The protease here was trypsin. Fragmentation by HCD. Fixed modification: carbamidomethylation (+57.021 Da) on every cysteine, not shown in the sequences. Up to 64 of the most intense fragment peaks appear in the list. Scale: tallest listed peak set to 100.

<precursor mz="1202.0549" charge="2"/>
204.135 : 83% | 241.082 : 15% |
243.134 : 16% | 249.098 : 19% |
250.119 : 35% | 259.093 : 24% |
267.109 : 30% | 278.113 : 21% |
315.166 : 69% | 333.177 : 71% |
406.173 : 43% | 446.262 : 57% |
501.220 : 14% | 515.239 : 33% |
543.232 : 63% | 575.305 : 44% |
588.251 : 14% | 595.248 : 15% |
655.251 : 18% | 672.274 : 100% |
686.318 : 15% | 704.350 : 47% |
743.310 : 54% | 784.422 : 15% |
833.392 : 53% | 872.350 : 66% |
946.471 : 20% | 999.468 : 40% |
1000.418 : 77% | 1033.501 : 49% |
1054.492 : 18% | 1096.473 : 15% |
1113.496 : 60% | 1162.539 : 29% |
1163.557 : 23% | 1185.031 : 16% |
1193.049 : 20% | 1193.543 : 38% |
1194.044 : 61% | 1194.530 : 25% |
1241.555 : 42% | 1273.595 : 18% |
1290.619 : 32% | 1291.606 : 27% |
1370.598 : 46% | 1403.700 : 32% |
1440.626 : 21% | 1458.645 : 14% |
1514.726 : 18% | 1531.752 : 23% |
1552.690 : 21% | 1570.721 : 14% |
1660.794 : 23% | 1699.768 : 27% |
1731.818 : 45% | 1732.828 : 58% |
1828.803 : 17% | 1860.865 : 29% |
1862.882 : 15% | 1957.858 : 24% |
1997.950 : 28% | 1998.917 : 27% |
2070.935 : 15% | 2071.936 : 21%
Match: NYQHEAEQLQESLEEEIEGK (99%)
Formula: C101H155N27O41 | Calculated monoisotopic mass: 2402.0874 Da | Mass error: +3.3 ppm | Matched intensity: 90% | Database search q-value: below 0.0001 | Observed mass: 2402.095 Da | Order taken from the database: N1-Y2, G19-K20
Marked peaks:
204.135 : 83% y2 | 241.082 : 15% internal EE-H2O |
243.134 : 16% internal LE | 249.098 : 19% internal HE-H2O |
250.119 : 35% a2 | 259.093 : 24% internal EE |
267.109 : 30% internal HE | 278.113 : 21% b2 |
315.166 : 69% y3-H2O | 333.177 : 71% y3 |
406.173 : 43% b3 | 446.262 : 57% y4 |
501.220 : 14% internal LEEE | 515.239 : 33% a4 |
543.232 : 63% b4 | 575.305 : 44% y5 |
588.251 : 14% ? | 595.248 : 15% ? |
655.251 : 18% b5-NH3 | 672.274 : 100% b5 |
686.318 : 15% ? | 704.350 : 47% y6 |
743.310 : 54% b6 | 784.422 : 15% ? |
833.392 : 53% y7 | 872.350 : 66% b7 |
946.471 : 20% y8 | 999.468 : 40% y17^2 |
1000.418 : 77% b8 | 1033.501 : 49% y9 |
1054.492 : 18% y18-H2O^2 | 1096.473 : 15% b9-NH3 |
1113.496 : 60% b9 | 1162.539 : 29% y10 |
1163.557 : 23% ? | 1185.031 : 16% ? |
1193.049 : 20% precursor-H2O^2 | 1193.543 : 38% precursor-NH3^2 |
1194.044 : 61% precursor-NH3^2+i | 1194.530 : 25% ? |
1241.555 : 42% b10 | 1273.595 : 18% y11-NH3 |
1290.619 : 32% y11 | 1291.606 : 27% ? |
1370.598 : 46% b11 | 1403.700 : 32% y12 |
1440.626 : 21% b12-NH3 | 1458.645 : 14% ? |
1514.726 : 18% y13-NH3 | 1531.752 : 23% y13 |
1552.690 : 21% b13-H2O | 1570.721 : 14% b13 |
1660.794 : 23% y14 | 1699.768 : 27% b14 |
1731.818 : 45% y15 | 1732.828 : 58% y15+i |
1828.803 : 17% b15 | 1860.865 : 29% y16 |
1862.882 : 15% ? | 1957.858 : 24% b16 |
1997.950 : 28% y17 | 1998.917 : 27% ? |
2070.935 : 15% b17 | 2071.936 : 21% b17+i